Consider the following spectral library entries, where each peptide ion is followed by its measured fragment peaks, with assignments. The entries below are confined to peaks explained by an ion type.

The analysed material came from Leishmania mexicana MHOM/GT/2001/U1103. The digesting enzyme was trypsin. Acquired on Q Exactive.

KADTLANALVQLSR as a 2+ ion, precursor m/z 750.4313
175.12 377 y1
200.14 94 b2
262.15 64 y2
297.16 26 b3-H2O
315.16 184 b3
398.20 63 b4-H2O
501.30 91 a5
503.30 168 y4
529.29 54 b5
602.36 168 y5
715.45 238 y6
741.93 26 p-NH3++
786.49 293 y7
900.53 583 y8
971.56 999 y9
1084.65 371 y10
1185.70 259 y11
1300.72 355 y12
1371.76 380 y13
Certainty: confident, 99%

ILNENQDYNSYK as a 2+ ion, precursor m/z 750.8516
129.10 752 y1-H2O
130.09 297 y1-NH3
136.08 339 Y immonium
147.11 321 y1
199.18 999 a2
216.10 152 int. NE-CO
226.08 152 int. NE-H2O
227.18 414 b2
228.13 108 int. LN
244.09 292 int. NE
310.18 134 y2
341.22 55 b3
358.14 142 int. NEN
397.21 176 y3
511.25 244 y4
674.31 338 y5
789.34 287 y6
900.36 101 y7-NH3
917.40 109 y7
1031.44 274 y8
1160.48 150 y9
1257.51 28 y10-NH3
1274.52 305 y10
Certainty: confident, 99%